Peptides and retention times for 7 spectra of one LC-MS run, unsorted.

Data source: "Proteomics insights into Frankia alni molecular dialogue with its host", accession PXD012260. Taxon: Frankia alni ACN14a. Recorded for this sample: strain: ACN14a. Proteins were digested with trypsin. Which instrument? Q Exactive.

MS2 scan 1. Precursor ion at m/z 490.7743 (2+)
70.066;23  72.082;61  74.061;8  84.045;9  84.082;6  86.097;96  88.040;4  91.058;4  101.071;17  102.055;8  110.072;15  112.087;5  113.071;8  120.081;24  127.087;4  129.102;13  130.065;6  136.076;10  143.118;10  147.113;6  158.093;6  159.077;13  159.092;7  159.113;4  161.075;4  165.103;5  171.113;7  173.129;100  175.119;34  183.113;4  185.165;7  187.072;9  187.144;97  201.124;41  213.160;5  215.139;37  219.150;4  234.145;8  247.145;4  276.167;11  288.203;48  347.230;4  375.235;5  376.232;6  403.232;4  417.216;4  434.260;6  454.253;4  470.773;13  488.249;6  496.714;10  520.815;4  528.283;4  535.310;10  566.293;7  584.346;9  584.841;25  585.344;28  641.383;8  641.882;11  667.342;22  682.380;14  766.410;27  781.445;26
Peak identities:
72.082: immonium V
74.061: a1
86.097: immonium L/I
88.040: immonium D
112.087: immonium R-NH3
136.076: immonium Y
158.093: y1-NH3
173.129: internal VT-CO
175.119: y1
183.113: internal VT-H2O
185.165: internal LV-CO
187.144: a2
201.124: internal VT
213.160: internal LV
215.139: b2
288.203: y2
403.232: y3
566.293: y4
667.342: y5
766.410: y6
Candidates:
  TLVTYDIR [confident, 99%]
RT: 37.8 min

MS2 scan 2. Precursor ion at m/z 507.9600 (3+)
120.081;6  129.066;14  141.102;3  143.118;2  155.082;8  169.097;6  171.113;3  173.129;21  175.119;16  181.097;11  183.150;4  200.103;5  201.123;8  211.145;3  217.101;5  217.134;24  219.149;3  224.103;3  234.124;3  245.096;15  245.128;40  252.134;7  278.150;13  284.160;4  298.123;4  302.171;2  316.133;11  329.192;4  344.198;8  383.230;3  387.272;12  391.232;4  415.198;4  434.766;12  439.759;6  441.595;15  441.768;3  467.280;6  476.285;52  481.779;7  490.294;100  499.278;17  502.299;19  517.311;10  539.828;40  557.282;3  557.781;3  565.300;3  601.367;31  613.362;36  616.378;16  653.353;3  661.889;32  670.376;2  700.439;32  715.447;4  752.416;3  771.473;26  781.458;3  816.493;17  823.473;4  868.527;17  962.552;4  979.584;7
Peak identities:
120.081: immonium F
129.066: b2
175.119: y1
200.103: b3
329.192: y3
344.198: internal PFV
441.595: y12(3+)
441.768: y8(2+)
481.779: y9-NH3(2+)
490.294: y9(2+)
539.828: y10(2+)
653.353: y6-NH3
661.889: y12(2+)
670.376: y6
752.416: y7-NH3
962.552: y9-NH3
979.584: y9
Candidates:
  AGAPFVPLVGQRPGR [confident, 99%]
Likely co-fragmented peptide: M[Oxidation]PAVVDLVR (2+, m/z 508.28): b2 245.096, b3 316.133, y3 387.272, b4 415.198, y4 502.299, y5 601.367, y6 700.439, y7 771.473, y8 868.527
RT: 40.4 min

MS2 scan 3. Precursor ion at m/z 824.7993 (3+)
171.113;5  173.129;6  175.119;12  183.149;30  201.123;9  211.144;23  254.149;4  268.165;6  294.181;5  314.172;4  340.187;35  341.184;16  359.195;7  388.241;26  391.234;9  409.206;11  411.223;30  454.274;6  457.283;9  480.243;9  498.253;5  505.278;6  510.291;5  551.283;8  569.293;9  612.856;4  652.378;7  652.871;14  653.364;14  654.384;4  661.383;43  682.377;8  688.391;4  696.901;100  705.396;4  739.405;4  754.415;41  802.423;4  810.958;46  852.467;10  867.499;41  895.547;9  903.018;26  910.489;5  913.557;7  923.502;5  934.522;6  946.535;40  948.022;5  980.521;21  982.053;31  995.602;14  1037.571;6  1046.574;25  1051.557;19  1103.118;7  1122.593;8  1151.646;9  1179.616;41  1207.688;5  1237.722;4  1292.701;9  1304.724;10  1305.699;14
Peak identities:
171.113: b2
175.119: y1
183.149: internal PL-CO
211.144: internal PL
268.165: b3
294.181: internal PPV
314.172: internal LEA
340.187: internal PLE
388.241: y3
409.206: internal PPVD
411.223: internal APLE
457.283: y8(2+)
498.253: internal PLEAS
510.291: b5
569.293: internal PLEASA
612.856: y11(2+)
652.378: y12-H2O(2+)
652.871: y12-NH3(2+)
661.383: y12(2+)
688.391: y13-NH3(2+)
696.901: y13(2+)
739.405: b8
754.415: y14(2+)
810.958: y15(2+)
867.499: y16(2+)
895.547: y8-H2O
903.018: y17(2+)
913.557: y8
946.535: y18(2+)
982.053: y19(2+)
1037.571: y20-H2O(2+)
1046.574: y20(2+)
1103.118: y21(2+)
1207.688: y11-NH3
1304.724: y12-NH3
Candidates:
  VAPLEASALLDAPPVDVIVVDGRR [confident, 99%]
RT: 57.1 min

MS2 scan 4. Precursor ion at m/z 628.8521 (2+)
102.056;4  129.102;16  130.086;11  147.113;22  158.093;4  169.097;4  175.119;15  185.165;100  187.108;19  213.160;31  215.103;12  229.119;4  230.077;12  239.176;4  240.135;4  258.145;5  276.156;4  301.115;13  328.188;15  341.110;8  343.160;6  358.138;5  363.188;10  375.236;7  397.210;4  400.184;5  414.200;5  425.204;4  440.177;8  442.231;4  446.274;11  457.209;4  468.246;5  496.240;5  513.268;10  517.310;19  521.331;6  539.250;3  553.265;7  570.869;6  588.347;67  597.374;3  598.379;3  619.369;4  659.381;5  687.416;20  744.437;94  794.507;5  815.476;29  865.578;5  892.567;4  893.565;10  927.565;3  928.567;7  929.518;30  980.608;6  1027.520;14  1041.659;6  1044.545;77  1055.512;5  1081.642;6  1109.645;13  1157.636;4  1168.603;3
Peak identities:
158.093: y1-NH3
175.119: y1
185.165: a2
213.160: b2
229.119: internal ID
230.077: internal DN
301.115: internal DNA
328.188: b3
343.160: internal IDN
358.138: internal DNAG
375.236: y3
414.200: internal IDNA
425.204: b4-NH3
442.231: b4
446.274: y4
496.240: b5-NH3
513.268: b5
517.310: y5
553.265: b6-NH3
588.347: y6
687.416: y7
744.437: y8
815.476: y9
929.518: y10
1027.520: y11-NH3
1044.545: y11
1157.636: y12
Candidates:
  VIDNAGVAAASLR [confident, 99%]
Likely co-fragmented peptide: DVILRPVVSEK (2+, m/z 627.87): y1 147.113, b2 215.103, y2 276.156, y3 363.188, b5 597.374, b8 892.567, y8 927.565
RT: 35.0 min

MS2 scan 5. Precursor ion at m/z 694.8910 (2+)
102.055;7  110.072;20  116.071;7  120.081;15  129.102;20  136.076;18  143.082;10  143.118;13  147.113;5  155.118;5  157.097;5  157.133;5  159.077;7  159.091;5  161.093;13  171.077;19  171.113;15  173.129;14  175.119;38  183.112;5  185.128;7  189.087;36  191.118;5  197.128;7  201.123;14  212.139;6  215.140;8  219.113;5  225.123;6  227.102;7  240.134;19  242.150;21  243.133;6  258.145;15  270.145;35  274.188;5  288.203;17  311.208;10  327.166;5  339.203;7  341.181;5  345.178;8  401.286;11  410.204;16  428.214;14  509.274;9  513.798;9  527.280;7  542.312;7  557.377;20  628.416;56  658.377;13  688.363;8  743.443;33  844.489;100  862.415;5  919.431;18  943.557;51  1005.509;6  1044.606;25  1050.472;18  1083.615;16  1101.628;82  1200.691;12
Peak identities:
129.102: internal VG-CO
157.097: internal VG
159.077: internal GT
161.093: a2
171.077: b2-H2O
173.129: internal TV-CO
175.119: y1
183.112: internal TV-H2O
189.087: b2
201.123: internal TV
240.134: internal TVG-H2O
258.145: internal TVG
270.145: b3-H2O
288.203: y2
327.166: b4-H2O
345.178: b4
401.286: y3
428.214: b5-H2O
513.798: y10-H2O(2+)
527.280: b6-H2O
542.312: y11-H2O(2+)
557.377: y5
628.416: y6
743.443: y7
844.489: y8
943.557: y9
1044.606: y10
1083.615: y11-H2O
1101.628: y11
1200.691: y12
Candidates:
  STVGTVTDAGVLLR [confident, 99%]
Likely co-fragmented peptide: AVAVMGGC[Carbamidomethyl]ELDLR (2+, m/z 695.85): b2 171.113, b3 242.150, y7 862.415, y8 919.431, y9 1050.472
RT: 46.4 min

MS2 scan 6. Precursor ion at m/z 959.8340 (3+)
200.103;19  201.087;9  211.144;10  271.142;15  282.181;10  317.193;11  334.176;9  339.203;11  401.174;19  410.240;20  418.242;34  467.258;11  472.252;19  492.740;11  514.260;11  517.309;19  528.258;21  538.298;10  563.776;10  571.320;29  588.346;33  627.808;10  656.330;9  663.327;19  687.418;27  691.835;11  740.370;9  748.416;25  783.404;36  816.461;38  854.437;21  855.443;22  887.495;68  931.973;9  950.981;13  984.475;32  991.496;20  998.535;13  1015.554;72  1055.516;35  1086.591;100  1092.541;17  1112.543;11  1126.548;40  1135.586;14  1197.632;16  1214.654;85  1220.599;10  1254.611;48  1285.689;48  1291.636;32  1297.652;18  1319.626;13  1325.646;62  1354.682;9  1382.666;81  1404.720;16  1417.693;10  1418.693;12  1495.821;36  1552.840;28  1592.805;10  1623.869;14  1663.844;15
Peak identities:
200.103: internal AQ
201.087: b2
211.144: internal PL
271.142: internal AQA
282.181: internal PLA
317.193: y3
339.203: internal AGPL
410.240: internal PLAQ
418.242: y4
492.740: b9(2+)
514.260: internal EIDR
517.309: y5
528.258: b10(2+)
563.776: b11(2+)
571.320: y6-NH3
588.346: y6
627.808: b12(2+)
656.330: b6
663.327: b13(2+)
687.418: y7
691.835: b14(2+)
740.370: b15(2+)
748.416: y15(2+)
816.461: y8
855.443: b8
887.495: y9
931.973: b19(2+)
984.475: b9
998.535: y10-NH3
1015.554: y10
1055.516: b10
1086.591: y11
1126.548: b11
1197.632: y12-NH3
1214.654: y12
1254.611: b12
1285.689: y13
1297.652: a13
1325.646: b13
1382.666: b14
1495.821: y15
1552.840: y16
1592.805: b16
1623.869: y17
1663.844: b17
Candidates:
  AEIDRAQAEAAQAGPLAQAQAEVAVTAAR [confident, 99%]
RT: 47.9 min

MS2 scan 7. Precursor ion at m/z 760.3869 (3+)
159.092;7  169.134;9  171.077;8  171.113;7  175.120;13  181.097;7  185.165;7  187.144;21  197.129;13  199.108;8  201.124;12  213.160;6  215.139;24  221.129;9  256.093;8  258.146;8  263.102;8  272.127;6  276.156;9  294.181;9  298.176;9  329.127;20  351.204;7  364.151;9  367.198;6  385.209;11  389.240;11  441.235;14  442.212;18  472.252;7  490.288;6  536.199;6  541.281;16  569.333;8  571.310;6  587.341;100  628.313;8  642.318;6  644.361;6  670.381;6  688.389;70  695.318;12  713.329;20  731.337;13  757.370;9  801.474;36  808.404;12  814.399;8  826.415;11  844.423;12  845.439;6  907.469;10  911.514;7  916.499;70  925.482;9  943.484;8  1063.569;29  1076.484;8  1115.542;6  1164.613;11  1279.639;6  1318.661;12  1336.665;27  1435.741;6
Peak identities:
171.113: internal TP-CO
181.097: internal TP-H2O
185.165: internal LV-CO
187.144: a2
197.129: b2-H2O
199.108: internal TP
213.160: internal LV
215.139: b2
258.146: y2-H2O
263.102: internal FD
272.127: internal VGD
276.156: y2
298.176: b3-H2O
329.127: internal PAC[Carbamidomethyl]
364.151: internal DTF
385.209: b4-H2O
389.240: y3
441.235: internal PTLE
442.212: internal PAC[Carbamidomethyl]L
490.288: y4
541.281: internal PAC[Carbamidomethyl]LV
569.333: y5-H2O
571.310: b6
587.341: y5
670.381: y6-H2O
688.389: y6
713.329: b7-H2O
731.337: b7
801.474: y7
826.415: b8-H2O
844.423: b8
916.499: y8
925.482: b9-H2O
1063.569: y9
1115.542: b11
1164.613: y10
1279.639: y11
1318.661: y12-H2O
1336.665: y12
1435.741: y13
Candidates:
  LTTSPAC[Carbamidomethyl]LVGDTFDITPTLEK [confident, 99%]
RT: 57.2 min